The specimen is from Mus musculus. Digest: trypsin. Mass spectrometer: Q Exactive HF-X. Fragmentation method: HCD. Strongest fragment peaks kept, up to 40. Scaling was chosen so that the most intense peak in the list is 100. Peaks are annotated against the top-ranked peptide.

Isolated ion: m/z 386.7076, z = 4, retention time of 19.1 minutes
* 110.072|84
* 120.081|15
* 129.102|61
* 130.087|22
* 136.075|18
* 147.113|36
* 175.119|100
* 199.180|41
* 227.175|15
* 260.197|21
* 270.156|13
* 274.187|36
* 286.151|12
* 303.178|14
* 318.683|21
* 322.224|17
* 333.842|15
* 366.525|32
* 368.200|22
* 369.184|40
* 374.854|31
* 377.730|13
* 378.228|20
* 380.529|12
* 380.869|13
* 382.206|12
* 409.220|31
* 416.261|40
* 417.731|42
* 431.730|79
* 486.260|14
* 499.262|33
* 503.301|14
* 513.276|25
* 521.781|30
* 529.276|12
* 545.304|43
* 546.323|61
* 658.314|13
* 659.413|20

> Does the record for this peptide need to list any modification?
None to report.

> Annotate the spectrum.
175.119 is y1 +R, 303.178 is y2 +Q, 416.261 is y3 +L, 545.304 is y4 +E, 270.156 is b4^2, 318.683 is b5^2 +P, 431.730 is b7^2 +PE, 333.842 is b8^3 +H, 286.151 is y2-17, 382.206 is p-18^4, 110.072 is H immonium

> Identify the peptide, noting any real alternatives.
{"RPREPPEHELQR": "99%"}

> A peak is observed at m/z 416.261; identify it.
At m/z 416.261: y3, corresponding to the last 3 residues (LQR), charge 1+.

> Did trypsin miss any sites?
1 found, after R3.

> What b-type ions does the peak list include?
b4, b5, b7 and b8.